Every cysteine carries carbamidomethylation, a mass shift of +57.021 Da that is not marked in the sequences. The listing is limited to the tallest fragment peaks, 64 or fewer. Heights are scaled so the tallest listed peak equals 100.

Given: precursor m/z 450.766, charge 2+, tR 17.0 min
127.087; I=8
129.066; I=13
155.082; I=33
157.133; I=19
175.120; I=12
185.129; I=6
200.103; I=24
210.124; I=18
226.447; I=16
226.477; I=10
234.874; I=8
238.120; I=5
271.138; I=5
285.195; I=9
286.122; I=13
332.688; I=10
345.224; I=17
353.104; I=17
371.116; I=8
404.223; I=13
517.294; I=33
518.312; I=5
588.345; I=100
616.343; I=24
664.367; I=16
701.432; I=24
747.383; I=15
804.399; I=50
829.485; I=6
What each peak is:
m/z 129.07: b2
m/z 175.12: y1
m/z 200.10: b3
m/z 404.22: y3
m/z 588.35: y5
m/z 701.43: y6
m/z 829.49: y8
Peptide matches: {"AGAIALQTR": "99%"}
Molecular formula: C38H69N13O12
Calculated monoisotopic mass: 899.5189 Da
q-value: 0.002
Measured neutral mass: 899.517 Da
Order taken from the database: A5-L6, Q7-T8

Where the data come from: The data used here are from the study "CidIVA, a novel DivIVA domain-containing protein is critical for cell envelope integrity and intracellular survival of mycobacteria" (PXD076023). The study examines the function of DivIVA-domain proteins of Mycobacterium smegmatis, here the interaction partners of Msm5083 in lipid biogenesis. Anti-FLAG immunoprecipitates from a strain expressing 3XFLAG-tagged Msm5083 and from a control strain carrying the empty 3XFLAG vector, both grown 12 h, were compared in four biological replicates each. Sample details: organism: Mycobacterium smegmatis; material: cell lysate immunoprecipitate; treatment: anti-FLAG pull-down; time: 12 h growth. Proteolysis: trypsin. Fragmentation by HCD; spectra measured on orbitrap.